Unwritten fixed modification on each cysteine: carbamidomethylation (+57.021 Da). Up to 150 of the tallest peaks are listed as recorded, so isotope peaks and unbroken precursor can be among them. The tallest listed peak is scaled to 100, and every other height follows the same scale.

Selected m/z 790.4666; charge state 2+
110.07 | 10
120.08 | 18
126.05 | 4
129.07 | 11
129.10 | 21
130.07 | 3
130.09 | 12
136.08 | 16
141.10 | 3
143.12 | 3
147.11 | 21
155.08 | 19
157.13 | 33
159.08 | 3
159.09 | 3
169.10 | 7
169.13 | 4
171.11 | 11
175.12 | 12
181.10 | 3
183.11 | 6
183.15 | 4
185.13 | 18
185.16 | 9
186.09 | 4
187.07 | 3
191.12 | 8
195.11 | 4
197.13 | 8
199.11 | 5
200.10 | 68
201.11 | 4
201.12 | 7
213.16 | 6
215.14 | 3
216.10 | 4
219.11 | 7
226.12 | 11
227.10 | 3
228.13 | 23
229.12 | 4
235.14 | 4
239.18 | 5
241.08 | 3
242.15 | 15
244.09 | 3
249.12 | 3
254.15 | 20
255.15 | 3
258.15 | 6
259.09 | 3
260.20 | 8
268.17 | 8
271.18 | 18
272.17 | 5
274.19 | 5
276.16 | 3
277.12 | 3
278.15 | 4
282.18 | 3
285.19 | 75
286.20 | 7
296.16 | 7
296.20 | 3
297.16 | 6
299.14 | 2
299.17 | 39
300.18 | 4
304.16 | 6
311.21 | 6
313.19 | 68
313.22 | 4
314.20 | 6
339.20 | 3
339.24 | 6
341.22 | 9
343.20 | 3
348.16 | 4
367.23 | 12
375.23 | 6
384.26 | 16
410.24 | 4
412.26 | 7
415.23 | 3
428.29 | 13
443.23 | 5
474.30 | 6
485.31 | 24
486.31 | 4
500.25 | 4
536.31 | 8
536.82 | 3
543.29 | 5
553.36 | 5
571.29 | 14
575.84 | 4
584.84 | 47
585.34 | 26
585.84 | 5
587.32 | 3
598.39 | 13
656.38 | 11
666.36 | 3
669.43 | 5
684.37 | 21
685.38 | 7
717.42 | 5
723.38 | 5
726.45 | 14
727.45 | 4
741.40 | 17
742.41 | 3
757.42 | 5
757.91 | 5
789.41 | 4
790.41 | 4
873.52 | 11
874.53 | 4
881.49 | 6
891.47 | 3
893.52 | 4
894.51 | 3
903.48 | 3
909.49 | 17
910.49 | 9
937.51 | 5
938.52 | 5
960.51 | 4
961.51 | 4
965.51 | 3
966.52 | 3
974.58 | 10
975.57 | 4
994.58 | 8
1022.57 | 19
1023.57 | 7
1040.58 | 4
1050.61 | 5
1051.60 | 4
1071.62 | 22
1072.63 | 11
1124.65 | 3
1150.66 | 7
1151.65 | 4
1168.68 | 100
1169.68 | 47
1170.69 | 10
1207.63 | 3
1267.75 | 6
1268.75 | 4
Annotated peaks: y12 = 1168.68 | a4 = 285.19 | b3 = 200.10 | b4 = 313.19 | y12(2+) = 584.84 | y12+i = 1169.68 | internal-GALG = 299.17 | y12(2+)+i = 585.34 | y5 = 485.31 | y11 = 1071.62 | y1-H2O = 129.10 | y1 = 147.11 | imm(F) = 120.08 | a5 = 384.26 | internal-GAI = 242.15 | internal-PPTFGA = 571.29 | y8 = 726.45 | y4 = 428.29 | y6 = 598.39 | y1-NH3 = 130.09 | b2 = 129.07 | y9 = 873.52 | y11+i = 1072.63 | internal-GPA = 226.12 | y10 = 974.58 | y12+2i = 1170.69 | internal-GAIV = 341.22 | y11(2+) = 536.31 | y2 = 260.20 | internal-LGP = 268.17 | b5 = 412.26 | internal-PPT = 296.16 | y12-H2O = 1150.66 | a4+i = 286.20 | y13 = 1267.75 | internal-PPTF = 443.23 | y12(2+)+2i = 585.84 | y7 = 669.43 | y10+i = 975.57 | y9+i = 874.53 | y5+i = 486.31 | y13+i = 1268.75 | internal-PPT-H2O = 278.15 | y8+i = 727.45 | y12-H2O(2+) = 575.84 | internal-PPTFG = 500.25 | b3+i = 201.11 | internal-GALG+i = 300.18 | internal-PTFGAL = 587.32 | internal-ALGP = 339.20 | y11(2+)+i = 536.82 | internal-PAI = 282.18
Rank 1: AGAIVPPTFGALGPAIK
Chance of being right: 0.99
Alternatives: none found
Precursor mass error: +3.3 ppm; Explained intensity: 57%; Backbone bonds with an ion: 14 of 16; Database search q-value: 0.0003; From protein: ATP citrate lyase, alpha subunit (aclA, A0A0K2G940); Location: 296-312; Protein's organism: Nitrospira moscoviensis; Residues whose order the peaks leave open: A1-G2, P14-A15
Probably mixed in: ALEEPIRQIVANAGGEGSVVVEK/3 at m/z 789.10, with b2 = 185.13 | y2 = 276.16 | y3 = 375.23 | y4 = 474.30 | y9 = 903.48 | b8 = 937.51 | y10 = 960.51

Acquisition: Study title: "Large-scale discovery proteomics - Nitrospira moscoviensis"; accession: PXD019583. Organism: Nitrospira moscoviensis. Conditions of this sample: strain: M-1; genome: NZ_CP011801.1; material: cells; medium: NOB mineral salts medium with nitrite; setting: membrane bioreactor, steady state; extract: membrane protein fraction (DDM solubilised). The protease here was trypsin. Data acquired on Q Exactive.